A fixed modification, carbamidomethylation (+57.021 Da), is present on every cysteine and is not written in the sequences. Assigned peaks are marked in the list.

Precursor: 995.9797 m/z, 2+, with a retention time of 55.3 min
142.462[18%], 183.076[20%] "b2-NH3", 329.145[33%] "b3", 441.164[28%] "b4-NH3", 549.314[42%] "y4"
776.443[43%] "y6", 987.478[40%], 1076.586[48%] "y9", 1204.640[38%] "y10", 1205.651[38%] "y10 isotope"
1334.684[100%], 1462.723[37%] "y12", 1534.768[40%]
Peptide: QAEEAEEQSNVNLAK[Formyl]FR - 0.40

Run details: organism=Mus musculus. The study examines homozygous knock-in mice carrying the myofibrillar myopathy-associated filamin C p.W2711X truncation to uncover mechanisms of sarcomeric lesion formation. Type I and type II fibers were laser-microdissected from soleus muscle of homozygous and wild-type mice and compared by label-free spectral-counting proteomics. Laser microdissection of type I and II soleus fiber sarcoplasm; formic acid lysis, reduction/alkylation, tryptic digestion; ~200 ng peptides on UltiMate 3000 nano LC coupled to Q Exactive, label-free DDA; Mascot search, spectral counting. Conditions of this sample: material: soleus muscle fiber sarcoplasm, laser-microdissected; extract: tryptic digest. Cleaved with trypsin. These spectra were measured on Q Exactive.